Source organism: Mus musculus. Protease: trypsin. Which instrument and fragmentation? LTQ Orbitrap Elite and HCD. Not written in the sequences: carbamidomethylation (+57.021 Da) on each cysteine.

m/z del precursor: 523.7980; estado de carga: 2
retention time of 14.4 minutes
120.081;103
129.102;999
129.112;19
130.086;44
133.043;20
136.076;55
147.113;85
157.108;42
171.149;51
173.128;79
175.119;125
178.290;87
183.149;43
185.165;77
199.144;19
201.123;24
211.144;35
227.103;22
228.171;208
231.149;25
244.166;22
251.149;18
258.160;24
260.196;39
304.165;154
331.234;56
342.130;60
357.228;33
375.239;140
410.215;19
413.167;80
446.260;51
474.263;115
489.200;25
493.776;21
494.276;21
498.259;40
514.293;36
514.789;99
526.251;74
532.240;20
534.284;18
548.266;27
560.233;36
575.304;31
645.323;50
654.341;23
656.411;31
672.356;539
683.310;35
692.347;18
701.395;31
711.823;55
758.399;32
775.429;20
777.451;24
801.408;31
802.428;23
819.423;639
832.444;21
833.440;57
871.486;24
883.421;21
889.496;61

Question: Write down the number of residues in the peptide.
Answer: The peptide has 9 residues.

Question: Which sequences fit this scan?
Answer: VKFPEDALK
Probability correct: 99%

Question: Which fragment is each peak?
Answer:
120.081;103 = F immonium
129.102;999 = y1-H2O
129.112;19 = ?
130.086;44 = y1-NH3
133.043;20 = ?
136.076;55 = ?
147.113;85 = y1
157.108;42 = ?
171.149;51 = ?
173.128;79 = ?
175.119;125 = ?
178.290;87 = ?
183.149;43 = ?
185.165;77 = ?
199.144;19 = ?
201.123;24 = ?
211.144;35 = b2-NH3
227.103;22 = int(PE)
228.171;208 = b2
231.149;25 = ?
244.166;22 = ?
251.149;18 = ?
258.160;24 = ?
260.196;39 = y2
304.165;154 = ?
331.234;56 = y3
342.130;60 = int(PED)
357.228;33 = b3-H2O
375.239;140 = b3
410.215;19 = y7++
413.167;80 = int(PEDA)
446.260;51 = y4
474.263;115 = y8++
489.200;25 = int(FPED)
493.776;21 = ?
494.276;21 = ?
498.259;40 = ?
514.293;36 = ?
514.789;99 = prec-H2O++
526.251;74 = int(PEDAL)
532.240;20 = ?
534.284;18 = ?
548.266;27 = ?
560.233;36 = ?
575.304;31 = y5
645.323;50 = ?
654.341;23 = y6-H2O
656.411;31 = ?
672.356;539 = y6
683.310;35 = ?
692.347;18 = ?
701.395;31 = ?
711.823;55 = ?
758.399;32 = ?
775.429;20 = ?
777.451;24 = ?
801.408;31 = y7-H2O
802.428;23 = ?
819.423;639 = y7
832.444;21 = ?
833.440;57 = ?
871.486;24 = ?
883.421;21 = ?
889.496;61 = ?

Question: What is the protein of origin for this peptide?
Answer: Tudor domain-containing protein 7 (Tdrd7, Q8K1H1), residues 359 to 367.